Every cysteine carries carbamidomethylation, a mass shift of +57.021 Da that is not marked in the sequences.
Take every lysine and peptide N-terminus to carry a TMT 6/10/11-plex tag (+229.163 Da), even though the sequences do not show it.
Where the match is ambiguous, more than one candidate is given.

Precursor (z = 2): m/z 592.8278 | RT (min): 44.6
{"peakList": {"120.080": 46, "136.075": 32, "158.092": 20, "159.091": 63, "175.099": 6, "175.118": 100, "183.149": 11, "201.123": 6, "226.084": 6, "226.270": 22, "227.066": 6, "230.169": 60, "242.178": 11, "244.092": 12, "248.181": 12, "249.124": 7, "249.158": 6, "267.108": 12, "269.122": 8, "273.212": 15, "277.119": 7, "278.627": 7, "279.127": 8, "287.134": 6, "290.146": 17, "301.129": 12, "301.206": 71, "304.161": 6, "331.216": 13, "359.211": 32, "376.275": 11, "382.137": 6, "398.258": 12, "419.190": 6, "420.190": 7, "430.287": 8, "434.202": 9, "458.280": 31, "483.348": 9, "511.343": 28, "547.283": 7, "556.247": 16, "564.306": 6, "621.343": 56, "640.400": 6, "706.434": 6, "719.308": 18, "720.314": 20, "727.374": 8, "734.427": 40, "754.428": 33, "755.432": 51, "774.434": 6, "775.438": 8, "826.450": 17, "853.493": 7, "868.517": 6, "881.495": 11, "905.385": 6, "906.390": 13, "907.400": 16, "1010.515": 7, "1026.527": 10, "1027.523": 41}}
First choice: EVYLFER, 99%
Calculated monoisotopic mass: 1183.6440 Da; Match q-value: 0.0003; Organism: Homo sapiens; Neutral mass: 1183.641 Da
Fragment ions:
120.080	imm F
136.075	imm Y
158.092	y1-NH3
175.118	y1
230.169	tag ion
287.134	y2-NH3
304.161	y2
331.216	a1
359.211	b1
430.287	a2
434.202	y3-NH3
458.280	b2
547.283	y4-NH3
621.343	b3
706.434	a4
727.374	y5
734.427	b4
826.450	y6
881.495	b5

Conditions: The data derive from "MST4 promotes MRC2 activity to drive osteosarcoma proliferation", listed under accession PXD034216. The sample analysed here came from Homo sapiens. Recorded for this sample: strain: SaOS-2; material: osteosarcoma cells; tmt mix: MST4 overexpression and empty vector control, three replicates each. Cleavage enzyme: trypsin. The measurements used Orbitrap Fusion as the mass spectrometer and HCD for fragmentation.